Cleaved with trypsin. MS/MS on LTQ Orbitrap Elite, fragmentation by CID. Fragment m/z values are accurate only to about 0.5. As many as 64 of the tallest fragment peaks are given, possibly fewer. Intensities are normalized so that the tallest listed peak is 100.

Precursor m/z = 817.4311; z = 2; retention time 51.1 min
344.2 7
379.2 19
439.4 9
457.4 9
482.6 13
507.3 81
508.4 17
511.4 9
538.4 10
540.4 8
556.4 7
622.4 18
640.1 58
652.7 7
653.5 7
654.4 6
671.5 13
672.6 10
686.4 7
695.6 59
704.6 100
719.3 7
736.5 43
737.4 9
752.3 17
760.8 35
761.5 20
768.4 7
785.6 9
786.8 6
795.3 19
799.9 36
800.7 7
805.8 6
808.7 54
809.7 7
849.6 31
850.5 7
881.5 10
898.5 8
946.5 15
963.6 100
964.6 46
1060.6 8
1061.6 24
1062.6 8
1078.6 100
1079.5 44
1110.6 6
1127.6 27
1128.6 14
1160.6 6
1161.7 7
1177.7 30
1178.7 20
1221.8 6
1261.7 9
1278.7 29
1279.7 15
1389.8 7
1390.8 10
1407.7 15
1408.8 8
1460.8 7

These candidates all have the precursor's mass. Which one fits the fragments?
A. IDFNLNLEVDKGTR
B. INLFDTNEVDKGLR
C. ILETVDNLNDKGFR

C, sequence ILETVDNLNDKGFR.

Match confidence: 0.99
Explained peaks:
379.2 y(3)+
439.4 b(4)-H2O+
457.4 b(4)+
482.6 y(8)++
507.3 y(4)+
508.4 y(4)+ M+1
538.4 b(5)-H2O+
556.4 b(5)+
622.4 y(5)+
640.1 y(11)++
653.5 b(6)-H2O+
671.5 b(6)+
704.6 y(12)++
719.3 y(6)-NH3+
736.5 y(6)+
737.4 y(6)+ M+1
760.8 y(13)++
768.4 b(7)-NH3+
808.7 precursor-H2O++
849.6 y(7)+
850.5 y(7)+ M+1
881.5 b(8)-NH3+
898.5 b(8)+
946.5 y(8)-NH3+
963.6 y(8)+
964.6 y(8)+ M+1
1060.6 y(9)-H2O+
1061.6 y(9)-NH3+
1062.6 y(9)-NH3+ M+1
1078.6 y(9)+
1079.5 y(9)+ M+1
1110.6 b(10)-NH3+
1127.6 b(10)+
1128.6 b(10)+ M+1
1160.6 y(10)-NH3+
1177.7 y(10)+
1178.7 y(10)+ M+1
1261.7 y(11)-NH3+
1278.7 y(11)+
1279.7 y(11)+ M+1
1389.8 y(12)-H2O+
1390.8 y(12)-NH3+
1407.7 y(12)+
1408.8 y(12)+ M+1